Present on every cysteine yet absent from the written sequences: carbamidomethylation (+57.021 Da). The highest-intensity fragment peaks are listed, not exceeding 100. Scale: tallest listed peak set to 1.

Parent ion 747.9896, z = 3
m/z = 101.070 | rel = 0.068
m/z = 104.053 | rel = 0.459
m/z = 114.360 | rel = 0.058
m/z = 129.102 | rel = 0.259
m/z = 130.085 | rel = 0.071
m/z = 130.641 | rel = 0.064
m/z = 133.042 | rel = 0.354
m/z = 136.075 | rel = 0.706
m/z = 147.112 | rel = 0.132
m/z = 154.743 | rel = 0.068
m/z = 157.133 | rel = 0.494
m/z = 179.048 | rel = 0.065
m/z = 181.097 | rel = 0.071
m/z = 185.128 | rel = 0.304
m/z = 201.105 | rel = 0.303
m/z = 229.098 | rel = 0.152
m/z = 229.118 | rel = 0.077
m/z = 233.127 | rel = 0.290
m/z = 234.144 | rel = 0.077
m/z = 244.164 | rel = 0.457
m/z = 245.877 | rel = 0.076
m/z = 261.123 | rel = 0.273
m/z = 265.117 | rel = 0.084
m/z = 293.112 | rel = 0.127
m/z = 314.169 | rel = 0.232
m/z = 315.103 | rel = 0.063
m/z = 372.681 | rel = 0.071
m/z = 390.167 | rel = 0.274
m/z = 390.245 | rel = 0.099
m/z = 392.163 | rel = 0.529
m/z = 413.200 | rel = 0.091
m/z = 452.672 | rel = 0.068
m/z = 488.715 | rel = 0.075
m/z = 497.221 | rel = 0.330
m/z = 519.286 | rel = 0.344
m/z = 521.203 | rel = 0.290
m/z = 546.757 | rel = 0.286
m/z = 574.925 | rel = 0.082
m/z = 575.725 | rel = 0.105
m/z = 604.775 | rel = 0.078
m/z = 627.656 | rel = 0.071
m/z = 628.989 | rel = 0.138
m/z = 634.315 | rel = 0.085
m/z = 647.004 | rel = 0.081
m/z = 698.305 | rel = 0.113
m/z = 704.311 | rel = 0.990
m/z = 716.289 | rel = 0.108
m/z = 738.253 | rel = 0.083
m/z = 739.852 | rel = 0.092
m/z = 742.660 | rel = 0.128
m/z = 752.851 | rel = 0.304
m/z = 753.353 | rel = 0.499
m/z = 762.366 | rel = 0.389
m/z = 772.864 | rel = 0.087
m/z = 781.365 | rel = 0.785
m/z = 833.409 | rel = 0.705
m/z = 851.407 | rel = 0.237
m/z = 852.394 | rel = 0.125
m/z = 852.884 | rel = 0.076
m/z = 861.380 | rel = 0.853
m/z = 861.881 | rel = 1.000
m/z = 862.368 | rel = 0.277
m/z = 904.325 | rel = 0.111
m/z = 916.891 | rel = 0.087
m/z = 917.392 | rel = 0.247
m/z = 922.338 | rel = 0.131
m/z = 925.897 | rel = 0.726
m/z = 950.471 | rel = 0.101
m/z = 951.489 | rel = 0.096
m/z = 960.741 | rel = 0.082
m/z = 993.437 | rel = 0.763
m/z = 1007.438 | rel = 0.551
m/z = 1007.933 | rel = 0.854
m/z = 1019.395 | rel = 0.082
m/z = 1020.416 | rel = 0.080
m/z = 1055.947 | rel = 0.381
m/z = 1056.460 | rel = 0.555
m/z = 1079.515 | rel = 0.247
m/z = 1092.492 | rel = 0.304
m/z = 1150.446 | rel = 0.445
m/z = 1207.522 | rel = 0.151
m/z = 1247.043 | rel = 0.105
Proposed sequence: MPYECGPSLDVCAQDERSK
How sure: 0.99
Chemical formula: C91H144N26O34S3 | Error: -1.4 ppm | Cleavages seen: 17 of 18 | From protein: Complement component C7 (C7, P10643) | Protein positions: 717-735 | Species: Homo sapiens | Precursor neutral mass: 2240.947 Da | Order taken from the database: P7-S8
Ions assigned: 101.070 [immonium Q], 104.053 [immonium M], 129.102 [y(1)-H2O], 130.085 [y(1)-NH3], 133.042 [immonium C(cam)], 136.075 [immonium Y], 147.112 [y(1)], 201.105 [a(2)], 229.098 [b(2)], 229.118 [int LD], 233.127 [int PY-CO], 234.144 [y(2)], 261.123 [int PY], 265.117 [int YE-CO], 293.112 [int YE], 372.681 [y(6)-H2O++], 390.245 [y(3)], 392.163 [b(3)], 413.200 [int PSLD], 488.715 [y(8)-NH3++], 497.221 [y(8)++], 519.286 [y(4)], 521.203 [b(4)], 546.757 [y(9)++], 634.315 [y(5)], 704.311 [y(18)+++], 738.253 [b(6)], 752.851 [y(13)++], 753.353 [y(13)++ M+1], 762.366 [y(6)], 781.365 [y(14)++], 833.409 [y(7)], 861.380 [y(15)++], 861.881 [y(15)++ M+1], 904.325 [b(8)-H2O], 916.891 [y(16)-H2O++], 917.392 [y(16)-NH3++], 922.338 [b(8)], 925.897 [y(16)++], 993.437 [y(8)], 1007.438 [y(17)++], 1007.933 [y(17)++ M+1], 1055.947 [y(18)++], 1092.492 [y(9)], 1150.446 [b(10)], 1207.522 [y(10)]

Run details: The origin of the sample is Homo sapiens. Conditions of this sample: material: colorectal tissue, microdissected cells (FFPE); clinical group: normal mucosa. The proteins had been digested by trypsin. The method of fragmentation was HCD.